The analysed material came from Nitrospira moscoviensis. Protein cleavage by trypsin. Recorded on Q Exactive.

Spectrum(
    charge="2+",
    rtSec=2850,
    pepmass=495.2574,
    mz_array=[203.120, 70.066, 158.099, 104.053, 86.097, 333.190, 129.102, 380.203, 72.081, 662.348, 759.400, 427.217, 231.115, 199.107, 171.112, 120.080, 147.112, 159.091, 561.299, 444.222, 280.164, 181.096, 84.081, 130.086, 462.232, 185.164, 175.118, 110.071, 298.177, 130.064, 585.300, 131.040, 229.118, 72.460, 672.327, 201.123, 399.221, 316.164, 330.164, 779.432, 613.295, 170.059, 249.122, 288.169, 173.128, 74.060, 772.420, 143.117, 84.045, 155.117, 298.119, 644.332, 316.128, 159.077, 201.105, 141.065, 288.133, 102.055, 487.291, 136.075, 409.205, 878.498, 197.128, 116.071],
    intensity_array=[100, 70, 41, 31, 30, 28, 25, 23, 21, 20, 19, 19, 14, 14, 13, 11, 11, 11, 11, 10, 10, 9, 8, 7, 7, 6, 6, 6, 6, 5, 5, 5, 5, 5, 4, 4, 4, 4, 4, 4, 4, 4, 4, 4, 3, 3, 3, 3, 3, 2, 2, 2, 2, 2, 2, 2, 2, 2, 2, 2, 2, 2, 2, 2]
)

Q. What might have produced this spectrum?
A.
1. MVPTVEWK, 0.99

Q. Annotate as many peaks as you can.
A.
  147.11 y1 +K
  333.19 y2 +W
  462.23 y3 +E
  561.30 y4 +V
  662.35 y5 +T
  759.40 y6 +P
  380.20 y6^2
  231.12 b2 +MV
  129.10 y1-18
  130.09 y1-17
  316.16 y2-17
  444.22 y3-18
  644.33 y5-18
  203.12 a2
  171.11 int PT-28
  173.13 int TV-28
  181.10 int PT-18
  197.13 int VP
  199.11 int PT
  201.12 int TV
  229.12 int VE
  288.13 int EW-28
  298.12 int EW-18
  316.13 int EW
  330.16 int TVE
  427.22 int PTVE
  613.30 int PTVEW
  70.07 Imm-P
  72.08 Imm-V
  74.06 Imm-T
  84.05 Imm-E-18
  84.08 Imm-K-17
  102.06 Imm-E
  104.05 Imm-M
  159.09 Imm-W

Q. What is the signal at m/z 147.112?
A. m/z 147.112 represents y1, namely the last residue (K), charge 1+.